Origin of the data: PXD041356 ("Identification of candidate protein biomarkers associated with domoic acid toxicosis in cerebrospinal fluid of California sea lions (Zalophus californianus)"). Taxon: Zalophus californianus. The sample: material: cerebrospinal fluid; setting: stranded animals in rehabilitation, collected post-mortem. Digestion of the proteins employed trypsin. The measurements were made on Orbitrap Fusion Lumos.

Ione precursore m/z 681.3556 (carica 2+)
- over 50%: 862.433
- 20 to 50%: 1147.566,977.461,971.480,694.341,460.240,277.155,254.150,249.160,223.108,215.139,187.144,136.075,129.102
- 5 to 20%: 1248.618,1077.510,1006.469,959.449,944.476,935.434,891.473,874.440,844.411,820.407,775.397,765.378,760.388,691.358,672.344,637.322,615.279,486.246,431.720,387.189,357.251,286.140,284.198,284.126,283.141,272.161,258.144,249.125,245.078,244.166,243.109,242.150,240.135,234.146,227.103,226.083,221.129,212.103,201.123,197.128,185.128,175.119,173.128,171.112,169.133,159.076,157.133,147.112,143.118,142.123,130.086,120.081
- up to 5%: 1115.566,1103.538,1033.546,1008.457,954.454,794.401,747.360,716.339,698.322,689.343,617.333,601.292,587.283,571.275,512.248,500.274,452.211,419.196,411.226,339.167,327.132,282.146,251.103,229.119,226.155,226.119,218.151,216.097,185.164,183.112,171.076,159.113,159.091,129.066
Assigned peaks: 129.102 (y1-H2O); 130.086 (y1-NH3); 136.075 (immonium Y); 147.112 (y1); 187.144 (a2); 197.128 (b2-H2O); 215.139 (b2); 226.119 (int. PAG); 244.166 (a3); 254.150 (b3-H2O); 272.161 (b3); 284.126 (int. DPA); 286.140 (int. GLD); 387.189 (int. TGLD); 411.226 (y3); 431.720 (y8^2); 500.274 (b5); 615.279 (int. PAGPEY); 637.322 (y5); 672.344 (precursor-H2O^2); 694.341 (y6); 765.378 (y7); 862.433 (y8); 959.449 (y9-H2O); 977.461 (y9); 1147.566 (y11); 1248.618 (y12)
Match: ITGLDPAGPEYTK [high]
Mods: none
Error: +6.8 ppm
Intensity explained: 44%
Bonds covered: 10 of 12
From protein: Phospholipase A1 member A (PLA1A, A0A6J2C4Y0)
Location: 186-198
Protein's organism: Zalophus californianus
Measured neutral mass: 1360.697 Da
Order not shown by the fragments: P9-E10, Y11-T12